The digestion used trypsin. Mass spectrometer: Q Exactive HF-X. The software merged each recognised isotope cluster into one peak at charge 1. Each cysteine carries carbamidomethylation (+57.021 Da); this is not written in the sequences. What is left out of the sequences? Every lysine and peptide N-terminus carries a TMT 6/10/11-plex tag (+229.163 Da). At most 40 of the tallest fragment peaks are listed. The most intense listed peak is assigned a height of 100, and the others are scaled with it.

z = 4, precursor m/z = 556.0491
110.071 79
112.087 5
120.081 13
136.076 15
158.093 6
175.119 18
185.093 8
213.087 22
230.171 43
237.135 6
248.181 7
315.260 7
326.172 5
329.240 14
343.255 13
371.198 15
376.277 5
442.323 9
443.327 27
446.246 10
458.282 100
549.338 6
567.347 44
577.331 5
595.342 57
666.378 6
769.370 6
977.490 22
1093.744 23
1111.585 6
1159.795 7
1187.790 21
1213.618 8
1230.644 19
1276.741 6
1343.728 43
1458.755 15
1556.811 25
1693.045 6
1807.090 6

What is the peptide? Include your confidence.
IDHAPDLPRPEVCFIGR
Est. probability: 99%

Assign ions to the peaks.
110.071 -> imm. H; 112.087 -> imm. R-NH3; 120.081 -> imm. F; 158.093 -> y(1)-NH3+; 175.119 -> y(1)+; 185.093 -> internal-PD-CO; 213.087 -> internal-PD; 230.171 -> whole tag; 315.260 -> a(1)+; 326.172 -> internal-PDL; 343.255 -> b(1)+; 458.282 -> b(2)+; 567.347 -> a(3)+; 577.331 -> b(3)-H2O+; 595.342 -> b(3)+; 666.378 -> b(4)+; 977.490 -> y(8)+; 1213.618 -> y(10)-NH3+; 1230.644 -> y(10)+; 1343.728 -> y(11)+; 1458.755 -> y(12)+